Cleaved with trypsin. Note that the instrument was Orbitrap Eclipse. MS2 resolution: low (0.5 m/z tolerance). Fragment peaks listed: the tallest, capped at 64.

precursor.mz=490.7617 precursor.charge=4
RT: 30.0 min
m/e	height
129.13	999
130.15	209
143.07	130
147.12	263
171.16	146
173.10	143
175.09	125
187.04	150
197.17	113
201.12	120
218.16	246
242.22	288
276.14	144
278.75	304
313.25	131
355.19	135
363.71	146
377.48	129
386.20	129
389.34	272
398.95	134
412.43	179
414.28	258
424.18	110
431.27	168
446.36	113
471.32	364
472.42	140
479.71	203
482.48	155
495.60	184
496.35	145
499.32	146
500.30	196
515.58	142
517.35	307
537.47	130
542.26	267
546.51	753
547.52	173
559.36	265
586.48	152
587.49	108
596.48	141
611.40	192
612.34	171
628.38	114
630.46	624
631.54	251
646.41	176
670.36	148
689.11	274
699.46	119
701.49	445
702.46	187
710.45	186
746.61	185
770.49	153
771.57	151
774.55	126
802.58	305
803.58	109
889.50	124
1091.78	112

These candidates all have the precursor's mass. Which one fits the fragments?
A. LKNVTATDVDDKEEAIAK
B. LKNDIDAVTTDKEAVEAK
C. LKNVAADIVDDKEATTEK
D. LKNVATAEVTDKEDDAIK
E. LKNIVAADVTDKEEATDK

B
b and y ions with a match: 9 for A, 18 for B, 6 for C, 9 for D and 6 for E.

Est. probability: 0.99
Peak identities: 129.13 (y(1)-H2O) | 147.12 (y(1)) | 201.12 (y(2)-NH3) | 218.16 (y(2)) | 242.22 (b(2)) | 446.36 (y(4)) | 471.32 (b(4)) | 472.42 (b(4) isotope) | 499.32 (y(5)-H2O) | 500.30 (y(5)-NH3) | 517.35 (y(5)) | 546.51 (y(10)++) | 628.38 (y(6)-H2O) | 646.41 (y(6)) | 689.11 (y(13)++) | 699.46 (b(6)) | 770.49 (b(7)) | 774.55 (y(7)) | 889.50 (y(8))